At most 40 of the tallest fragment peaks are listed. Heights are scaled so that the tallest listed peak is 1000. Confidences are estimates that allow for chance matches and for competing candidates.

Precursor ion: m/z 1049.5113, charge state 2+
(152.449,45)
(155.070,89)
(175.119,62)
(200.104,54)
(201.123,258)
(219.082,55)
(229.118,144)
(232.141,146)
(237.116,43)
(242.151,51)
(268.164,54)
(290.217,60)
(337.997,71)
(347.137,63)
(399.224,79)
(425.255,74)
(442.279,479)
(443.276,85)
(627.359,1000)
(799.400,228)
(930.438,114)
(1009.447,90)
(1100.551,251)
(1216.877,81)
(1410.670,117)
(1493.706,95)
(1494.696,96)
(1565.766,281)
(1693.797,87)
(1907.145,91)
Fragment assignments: 175.119 y1 +R | 232.141 y2 +G | 442.279 y4 +PI | 627.359 y6 +GQ | 799.400 y8 +GD | 930.438 y9 +M | 1100.551 y11 +GL | 1410.670 y13 +YF | 229.118 b2 +DL | 399.224 b4 +IG | 425.255 y4-NH3 | 201.123 a2 | 200.104 internal GAA | 219.082 internal AM(ox) | 242.151 internal IGA | 268.164 internal PIG | 347.137 internal GAAM(ox)
Likeliest peptide: DLIGAAM(ox)YFGLMGDGQPIGR
Probability correct: 99%
Precursor error: +2.7 ppm
Share of listed intensity explained: 73%
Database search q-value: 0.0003

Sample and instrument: Derived from Glycine max. Sample conditions: strain: Williams 82; material: stem; genotype: GmIFS2-YFP transgenic; treatment: Sclerotinia sclerotiorum infection; extract: anti-GFP co-immunoprecipitation. The digestion used trypsin. MS used: Q Exactive.